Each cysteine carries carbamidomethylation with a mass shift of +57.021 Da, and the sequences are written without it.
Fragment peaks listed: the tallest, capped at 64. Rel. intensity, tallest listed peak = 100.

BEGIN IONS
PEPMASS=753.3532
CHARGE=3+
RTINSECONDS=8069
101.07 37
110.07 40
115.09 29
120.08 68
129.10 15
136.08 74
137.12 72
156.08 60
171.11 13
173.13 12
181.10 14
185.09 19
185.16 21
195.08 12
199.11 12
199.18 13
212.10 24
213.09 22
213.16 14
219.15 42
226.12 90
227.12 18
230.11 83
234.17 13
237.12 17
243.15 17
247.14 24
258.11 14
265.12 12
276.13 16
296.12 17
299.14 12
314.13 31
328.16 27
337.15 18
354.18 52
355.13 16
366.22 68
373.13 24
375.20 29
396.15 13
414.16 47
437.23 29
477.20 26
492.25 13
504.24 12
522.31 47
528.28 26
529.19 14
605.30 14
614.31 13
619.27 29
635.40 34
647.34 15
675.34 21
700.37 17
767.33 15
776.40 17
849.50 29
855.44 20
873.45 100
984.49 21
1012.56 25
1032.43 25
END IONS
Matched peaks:
mz,ion
156.08,y1 +H
227.12,y2 +A
328.16,y3 +T
528.28,y5 +SL
675.34,y6 +F
776.40,y7 +T
873.45,y8 +P
437.23,y8++
247.14,b2 +VF
375.20,b3 +Q
504.24,b4 +E
619.27,b5 +D
1032.43,b9
855.44,y8-H2O
984.49,y9-NH3
492.25,y9-H2O++
605.30,y11-NH3++
219.15,a2
299.14,internal-PNS
354.18,internal-PQQ
355.13,internal-QED-H2O
373.13,internal-QED
414.16,internal-DPNS
647.34,internal-PTFSLT
101.07,imm Q
110.07,imm H
120.08,imm F
What it could be:
1. VFQEDPNSDPQQPTFSLTAH (99%)
PTMs: none
Elemental formula: C99H144N26O35
Monoisotopic mass: 2257.0287 Da
Error: +4.0 ppm
Bond coverage: 12 of 19
Protein: Probable cytosolic iron-sulfur protein assembly protein CIAO1 (CIAO1, O76071)
Location: 278-297
Taxon: Homo sapiens

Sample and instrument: Biological source: Homo sapiens. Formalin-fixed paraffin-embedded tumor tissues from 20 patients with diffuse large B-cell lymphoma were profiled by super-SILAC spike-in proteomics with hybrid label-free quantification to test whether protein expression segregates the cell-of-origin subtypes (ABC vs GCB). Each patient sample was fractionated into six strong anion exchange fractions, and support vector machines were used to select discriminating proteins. Recorded for this sample: material: formalin-fixed paraffin-embedded tumor tissue; clinical group: diffuse large B-cell lymphoma; mixed: patient tumor and super-SILAC cell line standard; extract: tryptic peptides, strong anion exchange fractionation. Fragmentation mode: HCD.